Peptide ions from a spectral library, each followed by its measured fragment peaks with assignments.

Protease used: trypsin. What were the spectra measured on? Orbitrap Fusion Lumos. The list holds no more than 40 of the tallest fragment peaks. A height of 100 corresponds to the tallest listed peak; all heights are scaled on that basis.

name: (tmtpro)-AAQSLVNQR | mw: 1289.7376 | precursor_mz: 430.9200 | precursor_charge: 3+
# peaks
(1099.6503; 6) (1097.6458; 4) (827.4409; 4)[y7-NH3] (730.4366; 9) (716.4040; 45)[y6]
(698.3955; 4)[y6-H2O] (662.3790; 26)[b4] (645.3521; 7)[b4-NH3] (644.3694; 25)[b4-H2O] (629.3726; 23)[y5]
(627.3915; 7) (575.3469; 26)[b3] (547.3507; 6)[a3] (516.2880; 100)[y4] (464.3152; 26)
(447.2885; 77)[b2] (434.2573; 9) (419.2937; 7)[a2] (417.2198; 46)[y3] (415.0356; 9)
(400.1937; 18)[y3-NH3] (376.2514; 72)[b1] (361.0256; 82) (359.0287; 14) (356.7197; 8)
(348.2568; 9)[a1] (344.9751; 18) (343.0146; 11) (322.6880; 12) (303.1772; 9)[y2]
(286.1505; 9)[y2-NH3] (269.1243; 4) (243.1082; 4)[int(NQ)] (230.1702; 5) (226.8181; 16)
(208.9532; 8) (175.1188; 15)[y1] (173.1284; 4) (167.0551; 7) (149.0446; 5)
Assignment confidence: 99%

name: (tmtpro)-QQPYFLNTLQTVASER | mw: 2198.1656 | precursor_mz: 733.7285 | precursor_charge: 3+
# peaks
(1379.7296; 6)[y12 iso1] (1378.7313; 6)[y12] (1231.6605; 9)[y11] (1214.6387; 6)[y11-NH3] (1118.5771; 19)[y10]
(1101.5562; 10)[y10-NH3] (1100.5673; 5)[y10-H2O] (1081.5977; 10)[b6] (1004.5341; 12)[y9] (968.5141; 26)[b5]
(940.5198; 7)[a5] (903.4862; 20)[y8] (821.4459; 38)[b4] (793.4518; 8)[a4] (790.4026; 36)[y7]
(773.3812; 8)[y7-NH3] (772.3931; 5)[y7-H2O] (662.3449; 27)[y6] (648.8489; 4) (639.8420; 7)
(561.3326; 100)[b2] (533.3359; 7)[a2] (484.7608; 5) (462.2295; 16)[y4] (450.2986; 7)
(433.2721; 30)[b1] (411.2268; 10) (408.1904; 5)[int(PYF)] (397.2284; 11) (391.1924; 10)[y3]
(329.6951; 21) (329.1801; 5)[int(LNT)] (311.1701; 6)[int(LNT-H2O)] (281.1689; 15) (261.1224; 6)[int(PY)]
(233.1279; 18)[int(PY-CO)] (226.8284; 5) (216.0974; 6)[int(NT)] (175.1184; 8)[y1] (120.0804; 17)[imm F]
Assignment confidence: 99%

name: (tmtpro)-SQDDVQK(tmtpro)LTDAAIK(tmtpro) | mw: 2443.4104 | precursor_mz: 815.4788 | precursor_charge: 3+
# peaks
(2134.1738; 11) (2061.1338; 4) (1584.8136; 7) (1583.8215; 6) (1368.7526; 5)
(1367.7546; 5) (1255.6647; 6) (1145.6512; 100) (1145.1520; 51) (1144.6528; 9)
(1142.6498; 28) (1142.1483; 12) (1136.6445; 11) (1108.6313; 12) (1071.1040; 7)
(1035.6376; 7)[y7] (997.5590; 8)[b13++] (977.4828; 8)[b6] (941.0121; 17)[b12++] (922.5505; 17)[y6]
(905.4901; 12)[b11++] (869.9742; 22)[b10++] (849.4248; 7)[b5] (848.0375; 8)[y10++] (821.5062; 10)[y5]
(809.8078; 11)[parent-NH3+++] (761.9385; 13)[b8++] (750.3581; 26)[b4] (748.4409; 4) (706.4771; 34)[y4]
(705.3965; 17)[b7++] (635.4379; 13)[y3] (635.3330; 15)[b3] (564.4044; 14)[y2] (451.3200; 42)[y1]
(392.2470; 6)[b1] (388.2868; 5) (305.2139; 9)[tag ion] (230.1696; 22) (226.8214; 24)
Assignment confidence: 99%

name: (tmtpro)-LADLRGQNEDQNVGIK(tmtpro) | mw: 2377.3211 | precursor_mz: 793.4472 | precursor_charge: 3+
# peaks
(2068.0786; 10) (2065.0884; 7) (1620.8524; 12) (1619.8486; 8) (1431.7948; 10)
(1416.7477; 14)[b10] (1262.6157; 20) (1261.6241; 10) (1112.6086; 100) (1112.1053; 55)
(1111.6062; 35) (1111.1033; 15) (1109.6018; 24) (1103.5931; 22) (1103.0996; 11)
(1075.0848; 7) (981.5206; 9) (965.0079; 10) (962.5954; 19)[y6] (907.9675; 15)[b14++]
(887.9885; 44)[y13++] (879.9656; 11) (879.4785; 9)[y13-NH3++] (865.9594; 8) (830.4243; 17)[b12++ iso1]
(829.9256; 12)[b12++] (813.3815; 15) (787.7690; 11)[parent-NH3+++] (772.9020; 12)[b11++] (709.3726; 51)[b10++ iso1]
(708.8723; 46)[b10++] (680.3544; 9) (660.3666; 12) (621.4238; 43)[y3] (604.3620; 58)[b3]
(451.3195; 50)[y1] (418.2990; 14)[b1] (305.2145; 9)[tag ion] (230.1700; 21) (226.8253; 58)
Assignment confidence: 99%